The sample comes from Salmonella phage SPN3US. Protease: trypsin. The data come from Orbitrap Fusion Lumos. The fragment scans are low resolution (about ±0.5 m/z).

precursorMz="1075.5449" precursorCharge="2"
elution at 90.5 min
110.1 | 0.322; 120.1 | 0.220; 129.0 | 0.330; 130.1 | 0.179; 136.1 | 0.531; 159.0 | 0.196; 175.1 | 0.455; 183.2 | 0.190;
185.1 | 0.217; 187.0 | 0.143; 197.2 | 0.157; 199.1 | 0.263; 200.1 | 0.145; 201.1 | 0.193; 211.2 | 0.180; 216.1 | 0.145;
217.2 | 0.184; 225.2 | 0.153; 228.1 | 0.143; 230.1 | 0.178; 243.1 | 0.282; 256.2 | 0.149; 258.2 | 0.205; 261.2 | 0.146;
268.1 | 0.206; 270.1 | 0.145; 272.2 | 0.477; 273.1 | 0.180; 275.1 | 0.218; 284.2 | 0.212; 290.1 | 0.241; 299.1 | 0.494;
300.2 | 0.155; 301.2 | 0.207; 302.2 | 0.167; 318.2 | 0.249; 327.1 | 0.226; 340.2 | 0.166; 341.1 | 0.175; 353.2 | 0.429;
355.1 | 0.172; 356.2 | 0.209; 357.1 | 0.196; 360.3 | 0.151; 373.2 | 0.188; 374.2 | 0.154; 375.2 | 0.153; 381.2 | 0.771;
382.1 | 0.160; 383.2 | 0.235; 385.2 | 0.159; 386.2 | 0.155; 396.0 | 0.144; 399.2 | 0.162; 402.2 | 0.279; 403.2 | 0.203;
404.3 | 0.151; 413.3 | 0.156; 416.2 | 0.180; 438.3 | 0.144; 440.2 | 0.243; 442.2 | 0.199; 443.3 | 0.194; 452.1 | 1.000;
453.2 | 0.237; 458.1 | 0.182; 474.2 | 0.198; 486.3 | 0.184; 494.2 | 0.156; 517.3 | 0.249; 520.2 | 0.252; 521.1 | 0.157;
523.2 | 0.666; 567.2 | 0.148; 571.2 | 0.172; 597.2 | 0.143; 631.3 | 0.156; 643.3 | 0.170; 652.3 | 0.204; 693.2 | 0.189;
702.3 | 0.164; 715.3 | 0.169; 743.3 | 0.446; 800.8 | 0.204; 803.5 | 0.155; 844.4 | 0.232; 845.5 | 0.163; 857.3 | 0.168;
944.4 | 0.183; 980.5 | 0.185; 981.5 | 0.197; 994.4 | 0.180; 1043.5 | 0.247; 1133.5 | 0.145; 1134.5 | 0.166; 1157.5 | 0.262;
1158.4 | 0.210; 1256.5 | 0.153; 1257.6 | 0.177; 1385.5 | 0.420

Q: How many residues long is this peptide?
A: A total of 19 residues.

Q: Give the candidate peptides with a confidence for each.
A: (-17.03)-QVGLAAEIPFFHNPEDQVR
Match confidence: very likely

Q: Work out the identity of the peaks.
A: 452.1 = b5+; 381.2 = b4+; 523.2 = b6+; 175.1 = y1+; 743.3 = y6+; 353.2 = a4+; 1385.5 = y11+; 110.1 = immonium H; 402.2 = y3+; 517.3 = y4+; 453.2 = b5+ iso1; 844.4 = b9-H2O+; 120.1 = immonium F; 268.1 = b3+; 652.3 = b7+; 994.4 = y8+; 211.2 = b2+; 571.2 = y9++; 857.3 = y7+; 845.5 = b9-H2O+ iso1; 382.1 = b4+ iso1; 385.2 = y3-NH3+